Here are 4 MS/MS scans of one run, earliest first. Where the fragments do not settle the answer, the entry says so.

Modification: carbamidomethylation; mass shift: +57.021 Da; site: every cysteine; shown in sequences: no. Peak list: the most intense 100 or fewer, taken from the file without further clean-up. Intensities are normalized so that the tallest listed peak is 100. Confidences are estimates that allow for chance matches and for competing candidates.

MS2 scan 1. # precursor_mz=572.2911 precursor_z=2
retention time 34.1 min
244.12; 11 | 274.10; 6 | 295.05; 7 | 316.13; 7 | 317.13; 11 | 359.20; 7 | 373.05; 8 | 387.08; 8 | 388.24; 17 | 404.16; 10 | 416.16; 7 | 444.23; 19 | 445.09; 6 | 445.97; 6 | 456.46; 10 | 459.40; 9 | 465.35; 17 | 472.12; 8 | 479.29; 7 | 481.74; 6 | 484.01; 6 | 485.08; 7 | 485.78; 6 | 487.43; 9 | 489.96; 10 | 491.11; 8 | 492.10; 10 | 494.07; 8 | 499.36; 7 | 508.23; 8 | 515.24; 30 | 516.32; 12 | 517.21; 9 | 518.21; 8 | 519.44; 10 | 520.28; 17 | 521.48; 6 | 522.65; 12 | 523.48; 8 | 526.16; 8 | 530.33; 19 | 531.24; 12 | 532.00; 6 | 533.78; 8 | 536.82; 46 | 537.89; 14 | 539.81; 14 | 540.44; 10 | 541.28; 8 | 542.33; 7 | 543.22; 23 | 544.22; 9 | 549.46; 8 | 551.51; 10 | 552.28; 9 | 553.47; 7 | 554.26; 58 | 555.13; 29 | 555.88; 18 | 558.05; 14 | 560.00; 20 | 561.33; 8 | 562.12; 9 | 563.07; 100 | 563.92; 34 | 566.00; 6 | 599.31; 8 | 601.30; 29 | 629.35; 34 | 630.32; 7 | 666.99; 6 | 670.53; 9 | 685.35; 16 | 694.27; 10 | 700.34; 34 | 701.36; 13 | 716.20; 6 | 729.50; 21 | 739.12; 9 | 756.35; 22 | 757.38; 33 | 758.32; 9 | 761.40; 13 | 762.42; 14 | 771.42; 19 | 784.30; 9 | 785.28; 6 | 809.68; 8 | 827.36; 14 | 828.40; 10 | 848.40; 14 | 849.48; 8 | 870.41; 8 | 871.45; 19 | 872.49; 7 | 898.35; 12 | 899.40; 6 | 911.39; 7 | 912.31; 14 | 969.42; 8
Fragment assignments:
317.13 → y3 +AAR
388.24 → y4 +A
459.40 → y5 +A
530.33 → y6 +A
601.30 → y7 +A
700.34 → y8 +V
757.38 → y9 +G
316.13 → b3 +DEA
387.08 → b4 +A
444.23 → b5 +G
543.22 → b6 +V
685.35 → b8 +AA
756.35 → b9 +A
827.36 → b10 +A
898.35 → b11 +A
969.42 → b12 +A
359.20 → a4
416.16 → a5
870.41 → a11
563.07 → parent-H2O^2+
445.09 → b5 13C
544.22 → b6 13C
701.36 → y8 13C
758.32 → y9 13C
Possible sequences:
1. DEAAGVAAAAAAR - 99%

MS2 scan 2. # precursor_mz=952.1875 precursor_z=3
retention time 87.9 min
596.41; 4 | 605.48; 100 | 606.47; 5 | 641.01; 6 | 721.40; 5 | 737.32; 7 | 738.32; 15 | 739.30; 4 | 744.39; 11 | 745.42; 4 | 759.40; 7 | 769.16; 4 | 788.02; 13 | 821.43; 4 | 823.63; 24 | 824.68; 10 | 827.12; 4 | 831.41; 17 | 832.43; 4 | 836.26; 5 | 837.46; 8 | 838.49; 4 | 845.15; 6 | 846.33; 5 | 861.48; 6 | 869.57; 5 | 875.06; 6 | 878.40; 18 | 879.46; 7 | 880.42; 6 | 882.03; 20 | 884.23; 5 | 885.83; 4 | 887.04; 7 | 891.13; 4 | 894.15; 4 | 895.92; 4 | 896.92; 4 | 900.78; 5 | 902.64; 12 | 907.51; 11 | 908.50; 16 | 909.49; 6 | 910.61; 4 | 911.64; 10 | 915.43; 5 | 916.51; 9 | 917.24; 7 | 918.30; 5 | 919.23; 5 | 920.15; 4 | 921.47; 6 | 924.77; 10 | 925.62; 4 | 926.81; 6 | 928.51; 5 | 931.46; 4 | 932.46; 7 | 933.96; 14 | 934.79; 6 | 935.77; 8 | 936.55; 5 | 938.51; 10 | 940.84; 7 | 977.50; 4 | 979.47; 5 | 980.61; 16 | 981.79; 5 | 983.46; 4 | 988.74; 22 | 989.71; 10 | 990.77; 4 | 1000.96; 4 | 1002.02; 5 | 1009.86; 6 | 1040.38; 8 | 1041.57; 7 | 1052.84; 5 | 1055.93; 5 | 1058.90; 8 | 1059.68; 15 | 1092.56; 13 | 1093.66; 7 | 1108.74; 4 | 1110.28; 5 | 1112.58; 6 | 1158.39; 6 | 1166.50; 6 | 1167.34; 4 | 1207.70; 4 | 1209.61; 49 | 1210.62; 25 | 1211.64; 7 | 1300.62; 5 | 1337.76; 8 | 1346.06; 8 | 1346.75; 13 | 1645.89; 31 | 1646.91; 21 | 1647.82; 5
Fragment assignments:
744.39 → y6
831.41 → y7 +S
1112.58 → y10 +PAL
1209.61 → y11 +P
605.48 → y11^2+
1337.76 → y13 +GA
882.03 → y18^2+
938.51 → y19^2+ +L
1108.74 → y23^2+
738.32 → b8
837.46 → b9 +V
908.50 → b10 +A
979.47 → b11 +A
1092.56 → b12 +L
1207.70 → b13 +D
759.40 → b17^2+
788.02 → b18^2+ +G
1645.89 → b19 +A
823.63 → b19^2+
1346.75 → y28-H2O^2+
721.40 → b8-NH3
911.64 → b21-H2O^2+
739.30 → b8 13C
745.42 → y6 13C
832.43 → y7 13C
838.49 → b9 13C
909.49 → b10 13C
1093.66 → b12 13C
1210.62 → y11 13C
1646.91 → b19 13C
Possible sequences:
1. SGVPNALVVAALDPAAAGAPPALSPEPVFR - 90%

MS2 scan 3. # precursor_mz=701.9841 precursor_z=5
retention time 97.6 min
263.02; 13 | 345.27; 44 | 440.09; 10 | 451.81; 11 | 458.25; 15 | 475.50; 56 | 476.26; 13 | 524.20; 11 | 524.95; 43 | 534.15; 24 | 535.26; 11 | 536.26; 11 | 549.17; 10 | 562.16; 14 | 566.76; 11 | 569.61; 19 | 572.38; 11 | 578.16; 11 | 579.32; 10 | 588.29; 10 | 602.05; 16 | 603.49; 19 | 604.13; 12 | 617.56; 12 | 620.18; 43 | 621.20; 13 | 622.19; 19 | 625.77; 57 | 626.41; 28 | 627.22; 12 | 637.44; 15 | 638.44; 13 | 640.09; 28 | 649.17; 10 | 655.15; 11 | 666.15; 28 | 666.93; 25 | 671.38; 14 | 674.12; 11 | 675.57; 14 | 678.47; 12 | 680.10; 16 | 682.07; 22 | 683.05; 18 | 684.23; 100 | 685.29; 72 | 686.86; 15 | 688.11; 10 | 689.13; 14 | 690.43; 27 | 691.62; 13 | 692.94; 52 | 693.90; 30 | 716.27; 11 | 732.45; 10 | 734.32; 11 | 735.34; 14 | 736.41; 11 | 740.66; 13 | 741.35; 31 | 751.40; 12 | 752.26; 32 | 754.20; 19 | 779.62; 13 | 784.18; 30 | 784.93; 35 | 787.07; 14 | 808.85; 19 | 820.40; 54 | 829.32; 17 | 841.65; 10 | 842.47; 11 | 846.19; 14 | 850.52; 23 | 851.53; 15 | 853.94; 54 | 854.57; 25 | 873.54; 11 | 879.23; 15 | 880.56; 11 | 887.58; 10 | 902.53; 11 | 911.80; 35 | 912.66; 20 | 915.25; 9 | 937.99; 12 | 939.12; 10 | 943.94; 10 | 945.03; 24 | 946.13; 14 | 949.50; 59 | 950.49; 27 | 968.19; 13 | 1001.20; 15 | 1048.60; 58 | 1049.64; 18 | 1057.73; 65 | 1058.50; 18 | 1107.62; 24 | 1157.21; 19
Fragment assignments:
345.27 → y3 +PTK
458.25 → y4 +I
572.38 → y5 +N
853.94 → y15^2+
968.19 → y17^2+ +LD
751.40 → b8
850.52 → b9 +V
949.50 → b10 +V
1048.60 → b11 +V
851.53 → b9 13C
950.49 → b10 13C
1049.64 → b11 13C
Possible sequences:
1. VGLVAPVDVVVPPGNTGLDPSQTSFFQVLNIPTK - 90%

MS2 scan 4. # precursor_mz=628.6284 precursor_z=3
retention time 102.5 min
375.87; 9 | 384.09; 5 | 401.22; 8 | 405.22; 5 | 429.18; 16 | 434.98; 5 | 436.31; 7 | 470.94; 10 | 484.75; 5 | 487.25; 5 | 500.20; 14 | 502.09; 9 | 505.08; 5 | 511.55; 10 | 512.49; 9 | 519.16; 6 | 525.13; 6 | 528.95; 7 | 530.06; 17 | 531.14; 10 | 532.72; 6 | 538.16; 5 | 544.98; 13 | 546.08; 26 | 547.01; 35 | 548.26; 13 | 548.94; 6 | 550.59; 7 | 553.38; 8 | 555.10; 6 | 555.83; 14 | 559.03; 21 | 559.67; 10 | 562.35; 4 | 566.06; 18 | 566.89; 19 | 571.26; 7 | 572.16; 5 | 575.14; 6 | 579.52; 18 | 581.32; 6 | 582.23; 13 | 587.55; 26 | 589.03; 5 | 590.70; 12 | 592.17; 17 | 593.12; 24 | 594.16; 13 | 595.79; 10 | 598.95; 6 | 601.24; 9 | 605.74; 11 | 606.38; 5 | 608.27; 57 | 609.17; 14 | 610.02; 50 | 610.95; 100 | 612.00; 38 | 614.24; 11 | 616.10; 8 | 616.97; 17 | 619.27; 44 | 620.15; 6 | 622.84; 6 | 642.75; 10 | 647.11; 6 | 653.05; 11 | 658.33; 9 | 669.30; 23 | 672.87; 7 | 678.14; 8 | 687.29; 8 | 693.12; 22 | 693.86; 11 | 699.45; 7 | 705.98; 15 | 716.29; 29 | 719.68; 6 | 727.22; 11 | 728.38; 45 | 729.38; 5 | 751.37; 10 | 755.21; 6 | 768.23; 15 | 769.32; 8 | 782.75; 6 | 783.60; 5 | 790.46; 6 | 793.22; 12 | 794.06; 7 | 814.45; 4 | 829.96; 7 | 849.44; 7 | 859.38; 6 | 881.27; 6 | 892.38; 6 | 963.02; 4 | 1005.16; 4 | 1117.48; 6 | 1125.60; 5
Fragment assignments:
582.23 → y4
669.30 → y5 +S
768.23 → y6 +V
881.27 → y7 +L
693.12 → y11^2+
728.38 → y12^2+ +A
793.22 → y13^2+ +E
849.44 → y14^2+ +L
429.18 → b4
500.20 → b5 +A
559.03 → b10^2+
608.27 → b11^2+ +V
716.29 → b13-H2O^2+ or a7
769.32 → y6 13C
Possible sequences:
1. ADLEAPFQMLVSM[Oxidation]MER - 65%
2. ADLEAPFQMLVSMM[Oxidation]ER - 25%
Positional isomers that this scan does not fully resolve.

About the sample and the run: For digestion, trypsin was used. Fragment ions were generated by CID. Fragments were measured at unit resolution, so match them within 0.5 m/z.